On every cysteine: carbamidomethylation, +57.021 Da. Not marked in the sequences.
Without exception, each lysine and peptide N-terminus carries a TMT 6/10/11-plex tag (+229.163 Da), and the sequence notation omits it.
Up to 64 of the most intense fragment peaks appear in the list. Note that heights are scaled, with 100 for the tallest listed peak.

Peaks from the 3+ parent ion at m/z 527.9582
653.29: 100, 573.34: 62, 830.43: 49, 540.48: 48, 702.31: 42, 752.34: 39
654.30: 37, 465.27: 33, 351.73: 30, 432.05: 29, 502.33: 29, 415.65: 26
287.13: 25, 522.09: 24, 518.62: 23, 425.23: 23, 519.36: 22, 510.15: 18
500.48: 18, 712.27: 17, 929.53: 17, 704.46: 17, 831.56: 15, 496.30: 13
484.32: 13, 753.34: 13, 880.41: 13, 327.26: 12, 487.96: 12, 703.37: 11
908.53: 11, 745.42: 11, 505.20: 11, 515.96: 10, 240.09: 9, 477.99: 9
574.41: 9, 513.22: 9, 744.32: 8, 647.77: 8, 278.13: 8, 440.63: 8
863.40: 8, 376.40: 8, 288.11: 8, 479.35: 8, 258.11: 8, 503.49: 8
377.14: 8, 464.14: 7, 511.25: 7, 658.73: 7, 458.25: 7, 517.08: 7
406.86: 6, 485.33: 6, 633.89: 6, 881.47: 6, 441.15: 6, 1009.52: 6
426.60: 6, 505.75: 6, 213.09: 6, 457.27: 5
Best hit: GNTAEQVIDHLR - 0.99
Modified residues: only the fixed ones | Molecular formula: C64[13C]4H113N20[15N]O22 | Explained intensity: 63% | Bond coverage: 10 of 11 | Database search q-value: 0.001 | Protein match: Universal stress protein E (uspE, P0AAC2) | Location: 282-293 | Organism: Escherichia coli | Measured neutral mass: 1580.853 Da | Peptide ends: one end was not made by the enzyme
Ion assignments: 425.23 (y3), 213.09 (y3++), 540.48 (y4), 653.29 (y5), 327.26 (y5++), 752.34 (y6), 880.41 (y7), 440.63 (y7++), 1009.52 (y8), 505.20 (y8++), 287.13 (b1), 502.33 (b3), 573.34 (b4), 702.31 (b5), 830.43 (b6), 415.65 (b6++), 929.53 (b7), 465.27 (b7++), 647.77 (b10++), 704.46 (b11++), 484.32 (b3-H2O), 406.86 (b6-H2O++), 503.49 (b3 isotope), 574.41 (b4 isotope), 654.30 (y5 isotope), 703.37 (b5 isotope), 753.34 (y6 isotope), 831.56 (b6 isotope), 881.47 (y7 isotope)

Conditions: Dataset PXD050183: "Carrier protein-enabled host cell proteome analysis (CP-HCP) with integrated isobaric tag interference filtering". The biological material was derived from Escherichia coli. Conditions of this sample: strain: DH5-alpha; material: cell lysate digest; medium: LB broth. The proteins were cleaved with trypsin. The fragmentation method was CID, and the measurements were made on Orbitrap Fusion. Fragment masses are of low resolution, good to about 0.5 m/z.